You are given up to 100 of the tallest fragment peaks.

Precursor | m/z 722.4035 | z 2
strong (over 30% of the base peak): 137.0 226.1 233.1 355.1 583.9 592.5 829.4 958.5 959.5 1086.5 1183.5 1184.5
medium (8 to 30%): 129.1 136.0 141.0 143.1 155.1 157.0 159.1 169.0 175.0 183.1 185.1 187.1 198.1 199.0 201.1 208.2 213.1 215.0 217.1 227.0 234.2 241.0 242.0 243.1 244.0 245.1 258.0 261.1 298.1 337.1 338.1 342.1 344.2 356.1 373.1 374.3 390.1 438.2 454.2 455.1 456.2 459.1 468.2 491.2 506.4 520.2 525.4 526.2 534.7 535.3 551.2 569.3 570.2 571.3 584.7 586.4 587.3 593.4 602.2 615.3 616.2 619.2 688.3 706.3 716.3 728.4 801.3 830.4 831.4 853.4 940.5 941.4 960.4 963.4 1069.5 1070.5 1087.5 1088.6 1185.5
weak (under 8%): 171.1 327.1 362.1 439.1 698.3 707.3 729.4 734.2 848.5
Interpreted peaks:
y(1): 155.1
y(2): 226.1
y(3): 355.1
y(6): 728.4
y(7): 829.4
y(8): 958.5
y(9): 1086.5
y(10): 1183.5
y(10)^2+: 592.5
b(2): 261.1
b(6): 716.3
y(1)-18: 137.0
y(3)-18: 337.1
y(8)-18: 940.5
y(8)-17: 941.4
y(9)-17: 1069.5
b(2)-18: 243.1
b(6)-18: 698.3
a(2): 233.1
a(5): 587.3
y(4) or b(4)-18: 468.2
y(5) or b(5): 615.3
y(3) 13C: 356.1
y(6) 13C: 729.4
y(7) 13C: 830.4
y(8) 13C: 959.5
y(9)-17 13C: 1070.5
y(9) 13C: 1087.5
y(10) 13C: 1184.5
Peptide call: LFPQETLFLEAK(+8) (confidence 0.99)
Chemical formula: C63[13C]6H106N12[15N]2O19 | Monoisotopic mass: 1442.7901 Da | Bond coverage: 8 of 11 | Protein: FAS-associated factor 1 (FAF1, Q9UNN5) | Location: 638-649 | Neutral mass: 1442.792 Da

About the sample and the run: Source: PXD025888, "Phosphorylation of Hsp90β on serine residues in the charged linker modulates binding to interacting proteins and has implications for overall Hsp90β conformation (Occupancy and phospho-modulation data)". Sample: Homo sapiens. Source instrument: Orbitrap Fusion. The fragment scans are low resolution (about ±0.5 m/z).